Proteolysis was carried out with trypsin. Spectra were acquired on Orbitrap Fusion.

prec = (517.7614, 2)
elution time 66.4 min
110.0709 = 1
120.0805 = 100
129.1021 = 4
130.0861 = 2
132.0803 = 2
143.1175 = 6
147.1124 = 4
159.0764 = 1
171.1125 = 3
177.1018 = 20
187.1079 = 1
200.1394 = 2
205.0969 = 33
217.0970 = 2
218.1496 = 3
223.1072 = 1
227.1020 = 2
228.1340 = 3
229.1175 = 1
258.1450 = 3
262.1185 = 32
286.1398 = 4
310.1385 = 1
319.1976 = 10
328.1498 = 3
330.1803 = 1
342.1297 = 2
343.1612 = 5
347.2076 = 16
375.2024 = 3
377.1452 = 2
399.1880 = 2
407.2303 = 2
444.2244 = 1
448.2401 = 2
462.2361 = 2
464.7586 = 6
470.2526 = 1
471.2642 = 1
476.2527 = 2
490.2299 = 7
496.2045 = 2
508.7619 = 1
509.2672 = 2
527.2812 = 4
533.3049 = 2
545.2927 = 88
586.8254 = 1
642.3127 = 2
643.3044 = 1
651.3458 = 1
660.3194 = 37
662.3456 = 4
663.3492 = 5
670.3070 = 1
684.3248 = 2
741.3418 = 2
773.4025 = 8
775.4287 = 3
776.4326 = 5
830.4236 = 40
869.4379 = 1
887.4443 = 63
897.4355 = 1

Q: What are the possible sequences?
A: FGGLDPETAK
Probability correct: 99%

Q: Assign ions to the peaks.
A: 147.1124 (y1 +K) | 218.1496 (y2 +A) | 319.1976 (y3 +T) | 448.2401 (y4 +E) | 545.2927 (y5 +P) | 660.3194 (y6 +D) | 773.4025 (y7 +L) | 830.4236 (y8 +G) | 887.4443 (y9 +G) | 444.2244 (y9++) | 205.0969 (b2 +FG) | 262.1185 (b3 +G) | 375.2024 (b4 +L) | 490.2299 (b5 +D) | 129.1021 (y1-H2O) | 130.0861 (y1-NH3) | 200.1394 (y2-H2O) | 527.2812 (y5-H2O) | 642.3127 (y6-H2O) | 869.4379 (y9-H2O) | 177.1018 (a2) | 347.2076 (a4) | 462.2361 (a5) | 143.1175 (internal-GL-CO) | 171.1125 (internal-GL) | 227.1020 (internal-PE) | 228.1340 (internal-GGL) | 229.1175 (internal-LD) | 286.1398 (internal-GLD) | 310.1385 (internal-PET-H2O) | 328.1498 (internal-PET) | 342.1297 (internal-DPE) | 343.1612 (internal-GGLD) | 399.1880 (internal-PETA) | 120.0805 (F immonium)

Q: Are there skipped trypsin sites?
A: Count: 0.

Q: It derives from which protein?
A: butyrate kinase (ackA, C0D054, [Clostridium] asparagiforme), residues 194 to 203; the same sequence is also encoded elsewhere (other genes: 1).

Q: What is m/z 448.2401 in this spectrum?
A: The ion at m/z 448.2401 is y4, corresponding to the last 4 residues (ETAK), charge 1+.